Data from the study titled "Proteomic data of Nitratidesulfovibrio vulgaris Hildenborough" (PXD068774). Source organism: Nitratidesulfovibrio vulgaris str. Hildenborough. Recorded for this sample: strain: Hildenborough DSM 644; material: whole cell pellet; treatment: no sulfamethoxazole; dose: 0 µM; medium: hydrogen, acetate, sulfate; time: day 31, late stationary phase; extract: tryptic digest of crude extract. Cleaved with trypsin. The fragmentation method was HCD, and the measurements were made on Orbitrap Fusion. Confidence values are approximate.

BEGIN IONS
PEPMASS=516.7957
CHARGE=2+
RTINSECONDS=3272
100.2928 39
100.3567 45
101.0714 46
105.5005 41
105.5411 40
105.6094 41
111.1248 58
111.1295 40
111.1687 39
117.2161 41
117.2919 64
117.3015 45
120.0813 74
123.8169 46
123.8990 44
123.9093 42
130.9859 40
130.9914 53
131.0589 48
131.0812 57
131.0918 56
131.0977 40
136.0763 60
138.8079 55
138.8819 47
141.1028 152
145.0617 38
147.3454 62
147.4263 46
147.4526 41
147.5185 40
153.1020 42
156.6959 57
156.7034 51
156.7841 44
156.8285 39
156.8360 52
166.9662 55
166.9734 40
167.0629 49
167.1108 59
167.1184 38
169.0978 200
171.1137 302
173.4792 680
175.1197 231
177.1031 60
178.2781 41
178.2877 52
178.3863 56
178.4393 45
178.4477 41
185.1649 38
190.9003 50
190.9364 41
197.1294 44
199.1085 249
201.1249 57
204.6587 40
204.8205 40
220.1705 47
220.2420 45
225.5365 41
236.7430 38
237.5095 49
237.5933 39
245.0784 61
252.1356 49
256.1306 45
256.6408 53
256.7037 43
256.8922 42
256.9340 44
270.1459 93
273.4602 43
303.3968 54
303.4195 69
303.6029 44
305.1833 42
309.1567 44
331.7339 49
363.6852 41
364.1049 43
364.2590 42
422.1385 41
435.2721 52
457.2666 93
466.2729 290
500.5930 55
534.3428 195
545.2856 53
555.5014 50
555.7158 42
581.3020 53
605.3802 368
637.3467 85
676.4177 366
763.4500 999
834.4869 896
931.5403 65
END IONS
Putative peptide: TPASAAVFLR - 99%
Elemental formula: C47H77N13O13; Intensity explained: 51%; Protein match: Type III secretion lipoprotein (escJ, Q72WH2); Protein positions: 154-163; Protein's organism: Nitratidesulfovibrio vulgaris; Order not shown by the fragments: F8-L9
Identified fragments: 175.1197 (y1+); 435.2721 (y3+); 534.3428 (y4+); 605.3802 (y5+); 676.4177 (y6+); 763.4500 (y7+); 834.4869 (y8+); 931.5403 (y9+); 466.2729 (y9++); 199.1085 (b2+); 270.1459 (b3+); 457.2666 (y9-H2O++); 252.1356 (b3-H2O+); 171.1137 (a2+); 141.1028 (int. PA-CO); 169.0978 (int. PA); 256.1306 (int. PAS); 120.0813 (imm. F)